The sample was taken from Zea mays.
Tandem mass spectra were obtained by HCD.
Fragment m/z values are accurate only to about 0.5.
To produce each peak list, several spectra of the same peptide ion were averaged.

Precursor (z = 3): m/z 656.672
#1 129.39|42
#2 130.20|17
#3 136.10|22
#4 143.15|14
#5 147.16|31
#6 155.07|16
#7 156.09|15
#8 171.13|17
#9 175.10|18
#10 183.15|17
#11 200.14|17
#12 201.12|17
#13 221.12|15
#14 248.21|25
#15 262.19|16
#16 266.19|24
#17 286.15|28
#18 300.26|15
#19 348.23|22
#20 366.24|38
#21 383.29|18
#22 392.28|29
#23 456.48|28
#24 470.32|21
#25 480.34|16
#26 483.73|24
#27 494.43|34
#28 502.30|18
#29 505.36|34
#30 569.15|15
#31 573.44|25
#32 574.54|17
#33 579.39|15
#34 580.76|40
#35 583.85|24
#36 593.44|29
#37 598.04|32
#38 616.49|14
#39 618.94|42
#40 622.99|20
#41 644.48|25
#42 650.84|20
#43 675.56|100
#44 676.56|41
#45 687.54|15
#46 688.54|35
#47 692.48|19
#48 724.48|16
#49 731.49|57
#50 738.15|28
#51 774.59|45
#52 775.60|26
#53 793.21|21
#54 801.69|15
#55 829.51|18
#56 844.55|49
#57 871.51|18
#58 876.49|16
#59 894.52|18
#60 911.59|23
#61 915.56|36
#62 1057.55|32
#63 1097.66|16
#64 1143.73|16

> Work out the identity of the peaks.
y1 +K at 147.16 | y2 +T at 248.21 | y4 +GS at 392.28 | y5 +I at 505.36 | y7 +GI at 675.56 | y8 +V at 774.59 | y9(2+) +H at 456.48 | y11 +GE at 1097.66 | y12(2+) +F at 622.99 | y13(2+) +M at 688.54 | y14(2+) +V at 738.15 | y16(3+) +HQ at 580.76 | b3 +LDH at 366.24 | b4 +Q at 494.43 | b5 +V at 593.44 | b6 +M at 724.48 | b7 +F at 871.51 | b9 +GE at 1057.55 | b10(2+) +H at 598.04 | y9-17 at 894.52 | b3-18 at 348.23 | a2 at 201.12 | y9 or b17(2+) at 911.59 | prec-18(3+) at 650.84 | y7 isotope at 676.56 | y8 isotope at 775.60

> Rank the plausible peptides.
* LDHQVMFGEHVGIIGSTK (confidence 99%)

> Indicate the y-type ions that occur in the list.
y1, y2, y4, y5, y7, y8, y9, y11, y12, y13, y14 and y16.

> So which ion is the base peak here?
The ion y7 accounts for m/z 675.56: the last 7 residues (GIIGSTK), charge 1+.